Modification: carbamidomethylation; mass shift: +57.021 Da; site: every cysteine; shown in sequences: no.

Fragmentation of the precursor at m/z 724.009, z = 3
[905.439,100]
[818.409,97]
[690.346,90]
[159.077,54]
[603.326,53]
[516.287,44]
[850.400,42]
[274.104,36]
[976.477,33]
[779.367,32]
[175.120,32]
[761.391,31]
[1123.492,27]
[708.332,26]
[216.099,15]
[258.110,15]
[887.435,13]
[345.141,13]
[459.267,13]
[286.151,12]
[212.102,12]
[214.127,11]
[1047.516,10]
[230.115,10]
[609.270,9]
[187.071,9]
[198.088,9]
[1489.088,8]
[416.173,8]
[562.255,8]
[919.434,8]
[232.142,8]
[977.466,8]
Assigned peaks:
m/z 175.12: y1 +R
m/z 232.14: y2 +G
m/z 459.27: y5 +GVA
m/z 516.29: y6 +G
m/z 603.33: y7 +S
m/z 690.35: y8 +S
m/z 761.39: y9 +A
m/z 818.41: y10 +G
m/z 905.44: y11 +S
m/z 976.48: y12 +A
m/z 1047.52: y13 +A
m/z 609.27: b6
m/z 708.33: b7 +V
m/z 779.37: b8 +A
m/z 850.40: b9 +A
m/z 1123.49: b12 +SAD
m/z 562.26: b12++
m/z 214.13: y2-H2O
m/z 286.15: y3-NH3
m/z 887.44: y11-H2O
m/z 919.43: b10-H2O
m/z 159.08: internal-AS
m/z 187.07: internal-AD
m/z 198.09: internal-ASG-H2O
m/z 212.10: internal-AAS-H2O
m/z 216.10: internal-ASG
m/z 230.12: internal-AAS
m/z 258.11: internal-ADA
m/z 274.10: internal-SAD
m/z 345.14: internal-ASAD
Putative peptide: PETHGSVAASADAASGASSGGVAGR (99%)
Modifications: none | Formula: C86H140N30O36 | Theoretical neutral mass: 2169.0047 Da | Matched intensity: 97% | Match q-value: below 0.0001 | Residues the ladder does not order: P1-S6, S10-D12, G21-A23

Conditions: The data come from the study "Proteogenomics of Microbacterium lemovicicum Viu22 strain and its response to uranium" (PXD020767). The sample derives from Microbacterium sp. LEw-1055. Sample conditions: strain: Viu22. Peptides were generated by digestion with trypsin. The mass spectrometer used for acquisition was Q Exactive HF.